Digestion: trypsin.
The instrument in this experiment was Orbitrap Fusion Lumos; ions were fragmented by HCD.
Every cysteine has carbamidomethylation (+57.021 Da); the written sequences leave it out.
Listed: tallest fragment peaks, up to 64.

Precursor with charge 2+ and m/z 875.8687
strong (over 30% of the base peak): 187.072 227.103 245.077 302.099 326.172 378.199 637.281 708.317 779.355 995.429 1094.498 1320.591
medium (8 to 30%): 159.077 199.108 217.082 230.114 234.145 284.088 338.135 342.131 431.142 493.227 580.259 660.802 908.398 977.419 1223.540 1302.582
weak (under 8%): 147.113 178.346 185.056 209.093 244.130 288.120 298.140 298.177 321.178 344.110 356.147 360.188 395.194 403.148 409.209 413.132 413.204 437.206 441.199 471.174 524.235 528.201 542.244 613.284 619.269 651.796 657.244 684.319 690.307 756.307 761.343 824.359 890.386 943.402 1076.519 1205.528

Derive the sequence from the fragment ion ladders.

The precursor appears at m/z 875.8687 with charge 2+; its neutral mass is 1749.723 Da.

y series, read from the C-terminus, starting from water plus a proton (19.018):
y1 147.113: +128.095 = K
y2 234.145: +87.032 = S
y3 321.178: +87.033 = S
y4 378.199: +57.021 = G
y5 493.227: +115.028 = D
y6 580.259: +87.032 = S
y7 637.281: +57.022 = G
y8 708.317: +71.036 = A
y9 779.355: +71.038 = A
y10 908.398: +129.043 = E
y11 995.429: +87.031 = S
y12 1094.498: +99.069 = V
y13 1223.540: +129.042 = E
y14 1320.591: +97.051 = P
From the last y ion up to MH+: 430.14 = an unassigned stretch

In the b series, reading runs from the N-terminus and begins at a proton (1.007):
b? 187.072: +186.065 = possibly W, or A + D, or E + G (order not shown)
b? 302.099: +115.027 = D
b? 431.142: +129.043 = E
b? 657.244: +226.102 = possibly E + P (order not shown)
b? 756.307: +99.063 = V

That gives [gap 186.065]DEPEVSEAAGSDGSSK; these steps do not settle the rest.

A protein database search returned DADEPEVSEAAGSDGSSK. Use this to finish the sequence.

DA accounts for the 186.065 gap (calc. 186.064).
Its calculated mass is 1749.718 Da, and the precursor gives 1749.723.

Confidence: 99%
Matched peaks:
y1	147.113
y2	234.145
y3	321.178
y4	378.199
y5	493.227
y6	580.259
y7	637.281
y8	708.317
y9	779.355
y10	908.398
y11	995.429
y12	1094.498
y13	1223.540
y14	1320.591
y14^2	660.802
b2	187.072
b3	302.099
b4	431.142
b6	657.244
b7	756.307
y4-18	360.188
y7-18	619.269
y8-18	690.307
y9-18	761.343
y10-18	890.386
y11-18	977.419
y13-18	1205.528
y14-18	1302.582
y14-18^2	651.796
b3-18	284.088
b4-18	413.132
a2	159.077
a4	403.148
int EP-28	199.108
int EP-18	209.093
int SE	217.082
int EP	227.103
int DE	245.077
int SEA	288.120
int PEV	326.172
int EPE-18	338.135
int DEP	342.131
int EPE	356.147
int PEVS	413.204
int DEPE	471.174
int PEVSE	542.244
int PEVSEA	613.284